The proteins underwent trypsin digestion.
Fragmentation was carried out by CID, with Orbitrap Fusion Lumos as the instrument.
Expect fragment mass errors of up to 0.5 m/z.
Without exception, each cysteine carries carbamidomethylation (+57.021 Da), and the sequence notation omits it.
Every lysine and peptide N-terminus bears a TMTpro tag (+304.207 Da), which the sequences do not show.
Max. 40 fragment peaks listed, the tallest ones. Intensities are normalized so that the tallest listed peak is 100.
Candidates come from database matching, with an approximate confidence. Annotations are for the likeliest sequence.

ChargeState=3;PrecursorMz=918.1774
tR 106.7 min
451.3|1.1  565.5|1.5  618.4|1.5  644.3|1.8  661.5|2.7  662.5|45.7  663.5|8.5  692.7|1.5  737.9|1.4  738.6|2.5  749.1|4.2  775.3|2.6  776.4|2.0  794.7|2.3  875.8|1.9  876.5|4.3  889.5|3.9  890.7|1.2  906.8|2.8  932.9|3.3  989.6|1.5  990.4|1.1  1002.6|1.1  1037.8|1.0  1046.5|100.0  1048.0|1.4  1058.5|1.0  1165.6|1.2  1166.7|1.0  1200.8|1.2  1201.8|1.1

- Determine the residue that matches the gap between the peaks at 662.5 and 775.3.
  The peaks are 112.8 apart, matching leucine or isoleucine (L/I) with residue mass 113.1.

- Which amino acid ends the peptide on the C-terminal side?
  Lysine, written K.

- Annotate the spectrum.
  y3: 662.5
y4: 775.3
y5: 889.5
b12 2+: 794.7
b14 2+: 932.9
b16 2+: 1046.5
y3 isotope: 663.5

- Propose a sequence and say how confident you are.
  LTVPDDIAANCIYLNIPNK
Estimated confidence: near certain